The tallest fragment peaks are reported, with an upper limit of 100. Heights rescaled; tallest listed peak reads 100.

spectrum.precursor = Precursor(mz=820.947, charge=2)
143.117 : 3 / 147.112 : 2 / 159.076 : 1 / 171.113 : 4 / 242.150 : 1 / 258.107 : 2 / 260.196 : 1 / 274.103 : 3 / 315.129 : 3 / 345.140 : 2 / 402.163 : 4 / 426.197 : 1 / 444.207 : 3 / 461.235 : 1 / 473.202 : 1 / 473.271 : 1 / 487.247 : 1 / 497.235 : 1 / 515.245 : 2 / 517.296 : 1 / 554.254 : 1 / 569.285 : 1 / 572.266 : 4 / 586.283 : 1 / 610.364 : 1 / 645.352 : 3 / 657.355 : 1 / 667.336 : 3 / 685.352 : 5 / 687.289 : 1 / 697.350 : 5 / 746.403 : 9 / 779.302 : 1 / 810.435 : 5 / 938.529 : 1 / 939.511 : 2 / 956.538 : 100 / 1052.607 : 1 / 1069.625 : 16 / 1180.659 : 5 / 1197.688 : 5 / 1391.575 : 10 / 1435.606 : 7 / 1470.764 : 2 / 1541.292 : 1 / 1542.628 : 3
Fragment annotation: 147.112 y1 +K; 260.196 y2 +I; 517.296 y4 +EQ; 645.352 y5 +Q; 746.403 y6 +T; 956.538 y8 +PL; 1069.625 y9 +L; 1197.688 y10 +Q; 1470.764 y13 +SGE; 171.113 b2 +VA; 444.207 b5 +SGE; 572.266 b6 +Q; 685.352 b7 +L; 938.529 y8-H2O; 939.511 y8-NH3; 1052.607 y9-NH3; 1180.659 y10-NH3; 426.197 b5-H2O; 554.254 b6-H2O; 667.336 b7-H2O; 143.117 a2; 657.355 a7; 159.076 AS internal; 242.150 QL internal; 258.107 EQ internal; 274.103 SGE internal; 315.129 GEQ internal; 345.140 ASGE internal; 402.163 SGEQ internal; 697.350 PLTQEQ internal
Rank 1: VASGEQLPLTQEQIK 0.99
Modifications: none
Chemical formula: C71H121N19O25
Monoisotopic mass: 1639.8781 Da
Bonds covered: 9 of 14
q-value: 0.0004
Source protein: Uncharacterized protein (GSPATT00001876001, A0D718)
Protein positions: 317-331
Precursor neutral mass: 1639.879 Da
Order taken from the database: V1-A2, S3-E5, P8-L9, E12-Q13

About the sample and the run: Sample source (organism): Paramecium tetraurelia. The proteins had been digested by trypsin. Acquisition instrument: timsTOF Pro 2.